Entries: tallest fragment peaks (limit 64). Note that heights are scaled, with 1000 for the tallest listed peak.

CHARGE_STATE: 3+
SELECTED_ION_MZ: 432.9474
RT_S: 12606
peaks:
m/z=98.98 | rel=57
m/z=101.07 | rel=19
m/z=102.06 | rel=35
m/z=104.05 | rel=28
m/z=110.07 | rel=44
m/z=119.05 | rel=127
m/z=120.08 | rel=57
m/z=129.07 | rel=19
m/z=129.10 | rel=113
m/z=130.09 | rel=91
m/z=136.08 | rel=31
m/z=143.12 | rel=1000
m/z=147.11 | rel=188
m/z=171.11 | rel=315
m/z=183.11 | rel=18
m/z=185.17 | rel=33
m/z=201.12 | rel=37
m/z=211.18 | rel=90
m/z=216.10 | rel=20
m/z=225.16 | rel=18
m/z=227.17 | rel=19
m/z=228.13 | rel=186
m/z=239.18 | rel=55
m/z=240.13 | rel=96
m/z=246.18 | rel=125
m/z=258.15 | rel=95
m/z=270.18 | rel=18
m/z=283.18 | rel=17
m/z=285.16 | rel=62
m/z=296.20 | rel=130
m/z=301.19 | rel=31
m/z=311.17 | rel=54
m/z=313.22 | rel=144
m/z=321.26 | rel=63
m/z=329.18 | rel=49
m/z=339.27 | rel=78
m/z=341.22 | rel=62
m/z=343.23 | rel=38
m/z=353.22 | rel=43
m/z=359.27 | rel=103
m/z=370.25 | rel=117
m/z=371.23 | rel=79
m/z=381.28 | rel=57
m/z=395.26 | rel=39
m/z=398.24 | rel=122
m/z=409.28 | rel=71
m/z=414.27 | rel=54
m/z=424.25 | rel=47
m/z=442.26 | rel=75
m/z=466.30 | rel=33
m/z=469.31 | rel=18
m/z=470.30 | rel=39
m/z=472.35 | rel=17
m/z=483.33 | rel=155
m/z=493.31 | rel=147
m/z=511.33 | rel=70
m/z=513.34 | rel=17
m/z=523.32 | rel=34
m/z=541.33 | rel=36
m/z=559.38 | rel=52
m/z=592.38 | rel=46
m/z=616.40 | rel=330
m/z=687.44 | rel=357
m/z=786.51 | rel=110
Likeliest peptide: GLGLGIVAGSLLVK, confident, 99%
Mods: none | Molecular formula: C60H109N15O16 | Calculated mass: 1295.8177 Da | Precursor error: +2.1 ppm | Backbone bonds with an ion: 12 of 13 | Protein: Mannose-P-dolichol utilization defect 1 protein (MPDU1, O75352) | Residues: 45-58
Peaks accounted for: 101.07 (int(AG-CO)) | 129.07 (int(AG)) | 129.10 (y1-H2O) | 130.09 (y1-NH3) | 143.12 (a2) | 147.11 (y1) | 171.11 (b2) | 183.11 (int(SL-H2O)) | 201.12 (int(SL)) | 216.10 (int(AGS)) | 227.17 (int(LL)) | 228.13 (b3) | 240.13 (int(GSL-H2O)) | 246.18 (y2) | 258.15 (int(GSL)) | 270.18 (int(GIV)) | 313.22 (a4) | 329.18 (int(AGSL)) | 341.22 (b4) | 359.27 (y3) | 370.25 (a5) | 371.23 (int(GSLL)) | 398.24 (b5) | 470.30 (y10-NH3++) | 472.35 (y4) | 483.33 (a6) | 493.31 (b6-H2O) | 511.33 (b6) | 559.38 (y5) | 592.38 (b7-H2O) | 616.40 (y6) | 687.44 (y7) | 786.51 (y8)

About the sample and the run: The biological source of the sample is Homo sapiens. Sample details: material: cell line; strain: OVCAR5. Protease used: trypsin. The experiment used HCD for fragmentation.